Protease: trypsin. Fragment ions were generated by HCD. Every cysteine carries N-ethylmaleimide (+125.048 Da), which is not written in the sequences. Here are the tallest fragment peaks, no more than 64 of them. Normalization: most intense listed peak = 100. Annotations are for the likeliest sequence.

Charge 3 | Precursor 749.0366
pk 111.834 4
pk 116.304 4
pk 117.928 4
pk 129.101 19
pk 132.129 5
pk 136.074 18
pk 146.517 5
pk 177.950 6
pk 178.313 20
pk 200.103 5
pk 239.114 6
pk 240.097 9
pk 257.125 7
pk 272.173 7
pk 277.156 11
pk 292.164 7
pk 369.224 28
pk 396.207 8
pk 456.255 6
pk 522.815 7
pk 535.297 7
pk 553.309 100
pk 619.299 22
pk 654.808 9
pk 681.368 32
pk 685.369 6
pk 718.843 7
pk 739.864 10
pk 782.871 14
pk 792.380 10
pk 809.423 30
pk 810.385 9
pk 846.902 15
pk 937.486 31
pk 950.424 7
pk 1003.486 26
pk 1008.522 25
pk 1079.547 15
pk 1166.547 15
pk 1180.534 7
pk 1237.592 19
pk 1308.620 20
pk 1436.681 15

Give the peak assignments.
272.173 y2+ | 369.224 y3+ | 456.255 y4+ | 553.309 y5+ | 277.156 y5++ | 681.368 y6+ | 809.423 y7+ | 937.486 y8+ | 1008.522 y9+ | 1079.547 y10+ | 292.164 b2+ | 1003.486 b11+ | 1166.547 b12+ | 1237.592 b13+ | 619.299 b13++ | 1308.620 b14+ | 654.808 b14++ | 1436.681 b15+ | 718.843 b15++ | 782.871 b16++ | 846.902 b17++ | 535.297 y5-H2O+ | 396.207 y7-H2O++ | 200.103 int(AQ) | 257.125 int(QQ) | 136.074 immonium Y

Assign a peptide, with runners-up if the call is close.
KYPPSTGSGGAYAAQQQPSPPR
Probability: 99%

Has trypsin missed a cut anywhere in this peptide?
1, on the C-terminal side of K1.

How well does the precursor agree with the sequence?
A theoretical m/z of 749.0381 puts the error at -1.9 ppm.